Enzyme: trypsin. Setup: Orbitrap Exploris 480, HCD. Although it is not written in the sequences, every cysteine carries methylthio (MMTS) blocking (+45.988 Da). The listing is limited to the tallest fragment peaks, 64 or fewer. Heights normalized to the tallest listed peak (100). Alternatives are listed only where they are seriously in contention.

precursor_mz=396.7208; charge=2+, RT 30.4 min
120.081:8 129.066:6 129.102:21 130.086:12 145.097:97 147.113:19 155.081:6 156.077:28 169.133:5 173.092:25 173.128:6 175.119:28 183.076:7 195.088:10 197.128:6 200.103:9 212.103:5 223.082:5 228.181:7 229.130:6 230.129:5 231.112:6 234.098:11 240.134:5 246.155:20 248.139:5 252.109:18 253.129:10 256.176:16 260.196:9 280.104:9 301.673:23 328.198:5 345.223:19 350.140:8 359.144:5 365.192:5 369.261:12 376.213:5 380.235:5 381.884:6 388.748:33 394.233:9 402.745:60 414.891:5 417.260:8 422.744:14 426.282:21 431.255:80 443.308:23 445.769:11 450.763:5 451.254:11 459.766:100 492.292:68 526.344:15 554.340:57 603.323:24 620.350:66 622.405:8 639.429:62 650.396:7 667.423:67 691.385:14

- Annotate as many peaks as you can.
  175.119 y1, 246.155 y2, 345.223 y3, 492.292 y4, 620.350 y5, 691.385 y6, 173.092 b2, 229.130 y2-NH3, 328.198 y3-NH3, 603.323 y5-NH3, 155.081 b2-H2O, 145.097 a2, 120.081 imm F

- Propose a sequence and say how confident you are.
  * TAQFVAR [99%]

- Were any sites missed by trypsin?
  No missed sites.

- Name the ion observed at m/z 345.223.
  You are looking at y3 at m/z 345.223, which corresponds to the last 3 residues (VAR), charge 1+.